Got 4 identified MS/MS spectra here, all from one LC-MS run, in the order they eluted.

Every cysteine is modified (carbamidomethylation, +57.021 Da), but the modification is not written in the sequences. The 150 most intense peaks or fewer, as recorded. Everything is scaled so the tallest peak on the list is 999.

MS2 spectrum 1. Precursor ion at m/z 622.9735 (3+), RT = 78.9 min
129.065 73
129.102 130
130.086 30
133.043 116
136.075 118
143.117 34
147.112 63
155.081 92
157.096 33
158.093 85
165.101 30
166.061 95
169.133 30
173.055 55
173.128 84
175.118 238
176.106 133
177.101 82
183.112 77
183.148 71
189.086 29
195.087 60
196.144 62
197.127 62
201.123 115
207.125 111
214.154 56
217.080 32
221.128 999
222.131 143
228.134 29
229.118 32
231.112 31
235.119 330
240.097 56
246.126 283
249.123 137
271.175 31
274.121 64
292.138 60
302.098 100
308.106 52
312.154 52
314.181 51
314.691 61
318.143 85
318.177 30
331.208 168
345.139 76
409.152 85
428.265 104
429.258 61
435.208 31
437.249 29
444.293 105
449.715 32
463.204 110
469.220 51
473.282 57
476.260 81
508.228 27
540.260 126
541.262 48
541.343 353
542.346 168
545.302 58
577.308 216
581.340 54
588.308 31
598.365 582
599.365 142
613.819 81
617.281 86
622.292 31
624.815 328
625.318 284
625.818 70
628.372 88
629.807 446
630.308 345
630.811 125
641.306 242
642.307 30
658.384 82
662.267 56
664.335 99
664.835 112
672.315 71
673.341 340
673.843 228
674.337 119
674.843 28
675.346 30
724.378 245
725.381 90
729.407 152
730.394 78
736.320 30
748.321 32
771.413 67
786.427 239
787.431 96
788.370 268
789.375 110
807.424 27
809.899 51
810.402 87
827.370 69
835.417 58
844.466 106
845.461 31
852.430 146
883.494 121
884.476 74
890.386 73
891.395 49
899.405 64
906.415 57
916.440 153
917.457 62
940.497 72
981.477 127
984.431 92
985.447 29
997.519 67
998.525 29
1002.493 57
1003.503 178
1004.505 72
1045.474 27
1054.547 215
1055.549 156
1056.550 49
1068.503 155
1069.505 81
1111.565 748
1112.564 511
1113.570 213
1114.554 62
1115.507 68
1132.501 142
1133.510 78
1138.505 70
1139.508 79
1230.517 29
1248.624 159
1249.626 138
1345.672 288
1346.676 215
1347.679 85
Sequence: TFCIPHGGGGPGMGPIGVR, probability 0.99
Bond coverage: 16 of 18
Annotated peaks: a2 = 221.128 | y13 = 1111.565 | y6 = 598.365 | y13 M+1 = 1112.564 | y5 = 541.343 | y15++ = 673.341 | int. PH = 235.119 | y14++ = 624.815 | y15 = 1345.672 | y14++ M+1 = 625.318 | int. CI-CO = 246.126 | y8 = 786.427 | y1 = 175.118 | y15++ M+1 = 673.843 | y12 = 1054.547 | y15 M+1 = 1346.676 | y13 M+2 = 1113.570 | y5 M+1 = 542.346 | y3 = 331.208 | y14 = 1248.624 | y12 M+1 = 1055.549 | y7 = 729.407 | a2 M+1 = 222.131 | y6 M+1 = 599.365 | y14 M+1 = 1249.626 | b2 = 249.123 | int. GV-CO = 129.102 | imm(C(cam)) = 133.043 | int. PH-CO = 207.125 | int. PHGGGG = 463.204 | y4 = 444.293 | y8 M+1 = 787.431 | b10 = 984.431 | int. GP = 155.081 | y17++ M+1 = 810.402 | b3 = 409.152 | y1-NH3 = 158.093 | y15 M+2 = 1347.679 | b12 M+1 = 1139.508 | y10 = 940.497 | b12 = 1138.505 | y14++ M+2 = 625.818 | y11 = 997.519 | int. CI = 274.121 | int. HG = 195.087 | int. PHG = 292.138 | y6-NH3 = 581.340 | int. FC = 308.106 | y17++ = 809.899 | y3-NH3 = 314.181 | y12 M+2 = 1056.550 | int. GV = 157.096 | b2-H2O = 231.112 | y5++ = 271.175 | y11 M+1 = 998.525 | int. CIPH = 508.228

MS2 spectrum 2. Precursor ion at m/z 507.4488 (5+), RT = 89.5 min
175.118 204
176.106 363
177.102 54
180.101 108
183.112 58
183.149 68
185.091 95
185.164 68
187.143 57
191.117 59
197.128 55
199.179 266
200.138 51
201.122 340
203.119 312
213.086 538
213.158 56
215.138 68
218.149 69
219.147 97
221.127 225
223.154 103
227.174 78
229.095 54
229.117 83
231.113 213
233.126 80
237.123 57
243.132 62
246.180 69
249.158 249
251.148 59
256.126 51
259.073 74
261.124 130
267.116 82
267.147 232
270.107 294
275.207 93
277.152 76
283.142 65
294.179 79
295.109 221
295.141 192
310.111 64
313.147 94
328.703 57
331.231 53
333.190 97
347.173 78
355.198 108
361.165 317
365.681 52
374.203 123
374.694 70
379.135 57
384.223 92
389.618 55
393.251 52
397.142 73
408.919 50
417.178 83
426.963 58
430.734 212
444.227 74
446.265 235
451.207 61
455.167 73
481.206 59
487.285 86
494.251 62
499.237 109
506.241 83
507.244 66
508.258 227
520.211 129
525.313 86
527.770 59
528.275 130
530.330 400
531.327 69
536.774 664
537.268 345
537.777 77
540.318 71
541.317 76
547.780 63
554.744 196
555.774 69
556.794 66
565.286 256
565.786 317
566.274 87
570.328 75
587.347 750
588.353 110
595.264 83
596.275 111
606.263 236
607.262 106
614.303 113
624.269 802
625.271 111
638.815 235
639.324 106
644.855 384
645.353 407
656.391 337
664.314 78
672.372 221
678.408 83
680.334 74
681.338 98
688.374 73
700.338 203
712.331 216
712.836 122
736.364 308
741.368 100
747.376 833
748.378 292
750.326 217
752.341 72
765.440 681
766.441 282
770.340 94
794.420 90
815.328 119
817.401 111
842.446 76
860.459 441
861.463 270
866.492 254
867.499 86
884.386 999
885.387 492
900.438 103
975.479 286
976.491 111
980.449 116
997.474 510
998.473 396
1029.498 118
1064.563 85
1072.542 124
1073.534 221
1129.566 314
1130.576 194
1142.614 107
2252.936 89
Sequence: NLHGDSPYLIM[Oxidation]FGPDICGPGTKK, probability 0.99
Bond coverage: 14 of 22
Annotated peaks: b8 = 884.386 | y7 = 747.376 | b6 = 624.269 | y6 = 587.347 | y10++ = 536.774 | int. PD = 213.086 | b9 = 997.474 | b8 M+1 = 885.387 | y8 = 860.459 | y5 = 530.330 | b9 M+1 = 998.473 | int. YLIM[Oxidation] = 537.268 | int. DI-CO = 201.122 | b7++ = 361.165 | y11++ M+1 = 565.786 | y11 = 1129.566 | int. GPD = 270.107 | y7 M+1 = 748.378 | y9 = 975.479 | y8 M+1 = 861.463 | int. LI-CO = 199.179 | y11++ = 565.286 | int. YL-CO = 249.158 | b6-H2O = 606.263 | y12++ = 638.815 | int. M[Oxidation]F = 295.109 | y13++ = 712.331 | y8++ = 430.734 | y11 M+1 = 1130.576 | int. PY = 261.124 | b5-NH3 = 520.211 | y10 = 1072.542 | int. PYL = 374.203 | y13++ M+1 = 712.836 | b9-NH3 = 980.449 | b6 M+1 = 625.271 | a6 = 596.275 | y6 M+1 = 588.353 | b9++ = 499.237 | b6-H2O M+1 = 607.262 | int. LH-CO = 223.154 | int. SP = 185.091 | int. GPGT = 313.147 | y2 = 275.207 | int. PGTK = 384.223 | int. PYLI = 487.285 | int. DI = 229.117 | int. M[Oxidation]F-CO = 267.116 | int. PY-CO = 233.126 | y6++ = 294.179 | int. LI = 227.174 | y8-H2O = 842.446 | int. YL = 277.152 | y6-NH3 = 570.328 | y13-CH4SO++ = 680.334 | int. HGDS = 397.142 | b10++ = 555.774 | int. HGD = 310.111 | int. LH = 251.148 | y10-H2O++ = 527.770 | y7-NH3++ = 365.681 | int. PGT = 256.126 | a2 = 200.138

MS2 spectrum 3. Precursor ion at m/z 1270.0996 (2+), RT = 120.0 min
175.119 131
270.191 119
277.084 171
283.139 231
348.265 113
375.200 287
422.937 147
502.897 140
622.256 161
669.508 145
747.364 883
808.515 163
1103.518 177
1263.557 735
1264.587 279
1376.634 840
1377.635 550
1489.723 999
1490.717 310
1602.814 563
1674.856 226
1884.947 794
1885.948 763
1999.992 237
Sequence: TYM[Oxidation]ENPNAIILCIQDGSLDAER, probability 0.90
Bond coverage: 9 of 21
Annotated peaks: y13 = 1489.723 | y7 = 747.364 | y12 = 1376.634 | y17 = 1884.947 | y17 M+1 = 1885.948 | y11 = 1263.557 | y14 = 1602.814 | y12 M+1 = 1377.635 | y13 M+1 = 1490.717 | y3 = 375.200 | int. PNA = 283.139 | y10 = 1103.518 | int. M[Oxidation]E = 277.084 | y1 = 175.119

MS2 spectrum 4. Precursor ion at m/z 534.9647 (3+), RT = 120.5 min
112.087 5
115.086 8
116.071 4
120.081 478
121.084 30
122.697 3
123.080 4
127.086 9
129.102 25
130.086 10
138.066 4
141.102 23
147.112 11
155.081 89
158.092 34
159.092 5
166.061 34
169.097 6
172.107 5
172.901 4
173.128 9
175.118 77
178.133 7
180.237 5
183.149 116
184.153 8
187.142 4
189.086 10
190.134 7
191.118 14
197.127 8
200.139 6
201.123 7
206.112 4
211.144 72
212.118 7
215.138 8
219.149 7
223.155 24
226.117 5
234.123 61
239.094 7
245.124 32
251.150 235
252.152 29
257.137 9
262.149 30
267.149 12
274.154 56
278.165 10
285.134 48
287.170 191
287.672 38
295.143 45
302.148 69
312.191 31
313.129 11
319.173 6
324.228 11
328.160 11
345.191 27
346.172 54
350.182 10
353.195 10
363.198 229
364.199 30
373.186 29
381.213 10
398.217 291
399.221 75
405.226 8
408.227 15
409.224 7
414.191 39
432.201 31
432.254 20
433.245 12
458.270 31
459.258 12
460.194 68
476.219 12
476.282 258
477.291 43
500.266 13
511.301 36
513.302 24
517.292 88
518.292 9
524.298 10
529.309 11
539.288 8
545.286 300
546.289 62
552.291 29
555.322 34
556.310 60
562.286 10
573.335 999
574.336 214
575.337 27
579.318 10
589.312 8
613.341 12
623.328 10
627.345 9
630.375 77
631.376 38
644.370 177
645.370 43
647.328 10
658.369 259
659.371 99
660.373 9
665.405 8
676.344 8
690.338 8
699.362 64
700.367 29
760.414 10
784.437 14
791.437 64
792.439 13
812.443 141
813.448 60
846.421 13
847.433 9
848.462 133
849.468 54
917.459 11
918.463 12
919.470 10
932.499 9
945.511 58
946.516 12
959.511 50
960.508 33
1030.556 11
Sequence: LHFFIPGFAPLTSR, probability 0.99
Bond coverage: 12 of 13
Annotated peaks: y5 = 573.335 | imm(F) = 120.081 | b4 = 545.286 | b3 = 398.217 | b5 = 658.369 | y4 = 476.282 | b2 = 251.150 | y3 = 363.198 | y5 M+1 = 574.336 | y5++ = 287.170 | y6 = 644.370 | b7 = 812.443 | y8 = 848.462 | int. IP-CO = 183.149 | b5 M+1 = 659.371 | int. PG = 155.081 | a4 = 517.292 | a5 = 630.375 | y1 = 175.118 | int. PLTS = 399.221 | int. IP = 211.144 | int. PGF = 302.148 | y7 = 791.437 | b4 M+1 = 546.289 | y5-NH3 = 556.310 | b7 M+1 = 813.448 | y9 = 945.511 | y8 M+1 = 849.468 | y3-NH3 = 346.172 | b8 = 959.511 | int. HF = 285.134 | int. FF = 295.143 | y6 M+1 = 645.370 | y5++ M+1 = 287.672 | a5 M+1 = 631.376 | y5-H2O = 555.322 | y1-NH3 = 158.092 | b8 M+1 = 960.508 | y2-NH3 = 245.124 | y4-H2O = 458.270 | int. PLT = 312.191 | int. HFF = 432.201 | y2 = 262.149 | y3 M+1 = 364.199 | imm(F) M+1 = 121.084 | b2 M+1 = 252.152 | int. PGFA = 373.186 | y5 M+2 = 575.337 | y3-H2O = 345.191 | a2 = 223.155 | int. AP-CO = 141.102 | int. FFI = 408.227 | y7 M+1 = 792.439 | int. FF-CO = 267.149 | y9 M+1 = 946.516 | y4-NH3 = 459.258 | b9 = 1030.556 | int. TS = 189.086 | y5-H2O++ = 278.165 | a4 M+1 = 518.292 | b5 M+2 = 660.373 | y6-NH3 = 627.345 | int. PG-CO = 127.086 | int. HF-CO = 257.137 | int. LT = 215.138 | int. LT-H2O = 197.127 | int. IP-CO M+1 = 184.153 | int. AP = 169.097 | imm(R-NH3) = 112.087 | int. LT-CO = 187.142

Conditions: The specimen is from Mytilus edulis. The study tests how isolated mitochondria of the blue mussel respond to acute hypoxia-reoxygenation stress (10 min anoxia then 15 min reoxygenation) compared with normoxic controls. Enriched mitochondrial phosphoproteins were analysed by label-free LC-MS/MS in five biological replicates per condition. The sample: material: digestive gland mitochondria; extract: phosphoprotein enrichment; treatment: hypoxia-reoxygenation (10 min anoxia, 15 min reoxygenation). Proteins were digested with trypsin. Acquisition instrument: Q Exactive.